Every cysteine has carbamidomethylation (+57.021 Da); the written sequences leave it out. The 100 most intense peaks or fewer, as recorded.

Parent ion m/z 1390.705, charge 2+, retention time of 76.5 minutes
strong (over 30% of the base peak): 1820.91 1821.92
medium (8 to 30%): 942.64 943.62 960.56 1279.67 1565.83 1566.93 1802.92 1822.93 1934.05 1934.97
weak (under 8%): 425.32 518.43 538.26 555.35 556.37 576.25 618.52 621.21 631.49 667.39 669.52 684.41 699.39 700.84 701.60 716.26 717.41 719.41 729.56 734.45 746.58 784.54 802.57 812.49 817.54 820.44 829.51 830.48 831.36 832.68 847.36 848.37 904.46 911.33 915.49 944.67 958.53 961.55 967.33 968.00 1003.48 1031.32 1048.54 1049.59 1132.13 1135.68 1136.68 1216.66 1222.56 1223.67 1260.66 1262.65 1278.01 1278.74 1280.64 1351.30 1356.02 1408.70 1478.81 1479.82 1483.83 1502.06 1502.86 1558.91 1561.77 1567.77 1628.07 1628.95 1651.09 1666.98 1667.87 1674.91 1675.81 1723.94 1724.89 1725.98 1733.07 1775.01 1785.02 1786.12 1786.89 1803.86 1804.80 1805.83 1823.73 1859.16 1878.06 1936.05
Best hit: LIYQLSELPGTSAQGSSGSSAQTEQIK (confidence 0.99)
Chemical formula: C118H194N32O45; Theoretical neutral mass: 2779.3876 Da; Explained intensity: 68%; Source protein: P146 adhesin like-protein, p97 paralog (p146, Q5ZZM3); Location: 614-640; Precursor neutral mass: 2779.395 Da; Residues the ladder does not order: L1-Q4, S6-E7, A13-Q14, G18-S19, A21-Q22, T23-K27
Annotation:
mz,ion
618.52,y5
631.49,b5
729.56,y6-NH3
817.54,y7
829.51,b7-H2O
904.46,y8
942.64,b8-H2O
943.62,b8-NH3
944.67,b8-NH3 13C
960.56,b8
961.55,b8 13C
1048.54,y10
1049.59,y10 13C
1132.13,y23(2+)
1135.68,y11
1136.68,y11 13C
1222.56,y12
1223.67,y12 13C
1279.67,y13
1280.64,y13 13C
1478.81,y15
1479.82,y15 13C
1558.91,b15
1565.83,y16
1566.93,y16 13C
1666.98,y17
1667.87,y17 13C
1723.94,y18
1724.89,y18 13C
1733.07,b17
1802.92,y19-H2O
1820.91,y19
1821.92,y19 13C
1934.05,y20
1934.97,y20 13C

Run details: The study's record names Mesomycoplasma hyopneumoniae 232 and Mycoplasma feriruminatoris. Recorded for this sample: strain: 232; material: cells; medium: Hayflick medium without glucose with 0.5% sodium pyruvate; time: 48 h growth. Proteins were cut into peptides with trypsin. For these measurements the instrument was LTQ Orbitrap Velos and fragmentation was done by CID. Fragment m/z values are accurate only to about 0.5.